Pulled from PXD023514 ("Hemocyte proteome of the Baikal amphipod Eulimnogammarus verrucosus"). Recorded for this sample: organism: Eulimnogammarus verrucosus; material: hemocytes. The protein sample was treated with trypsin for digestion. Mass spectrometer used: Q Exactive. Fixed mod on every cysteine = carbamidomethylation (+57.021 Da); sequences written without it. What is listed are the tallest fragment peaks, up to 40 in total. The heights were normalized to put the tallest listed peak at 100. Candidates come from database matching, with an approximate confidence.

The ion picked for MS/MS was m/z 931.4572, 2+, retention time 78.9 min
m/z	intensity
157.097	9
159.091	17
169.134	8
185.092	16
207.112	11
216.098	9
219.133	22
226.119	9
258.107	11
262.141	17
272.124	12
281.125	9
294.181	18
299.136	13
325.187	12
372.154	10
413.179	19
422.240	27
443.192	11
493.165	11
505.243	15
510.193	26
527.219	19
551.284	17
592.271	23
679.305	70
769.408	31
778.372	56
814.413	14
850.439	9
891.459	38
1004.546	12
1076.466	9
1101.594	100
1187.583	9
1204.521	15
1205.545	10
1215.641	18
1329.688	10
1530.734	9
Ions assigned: {"262.141": "y2 +DK", "505.243": "y4 +GW", "592.271": "y5 +S", "679.305": "y6 +S", "778.372": "y7 +V", "891.459": "y8 +I", "1004.546": "y9 +I", "1101.594": "y10 +P", "1215.641": "y11 +N", "1329.688": "y12 +N", "1530.734": "y14 +SN", "814.413": "y15^2 +P", "207.112": "a2", "157.097": "int. SP-CO", "185.092": "int. SP", "272.124": "int. SPS", "281.125": "int. PSN-H2O", "299.136": "int. PSN", "325.187": "int. NPI", "413.179": "int. PSNN", "527.219": "int. PSNNN", "159.091": "imm. W"}
Match: FSPSNNNPIIVSSGWDK
Assignment confidence: 99%
Could also be: -
Mods: none
Formula: C83H124N22O27
Calculated mass: 1860.9006 Da
Precursor error: -0.4 ppm
Share of listed intensity explained: 67%
Bond coverage: 12 of 16
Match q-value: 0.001
Measured neutral mass: 1860.900 Da
Residues the ladder does not order: F1-S2, S4-N5, G14-W15, D16-K17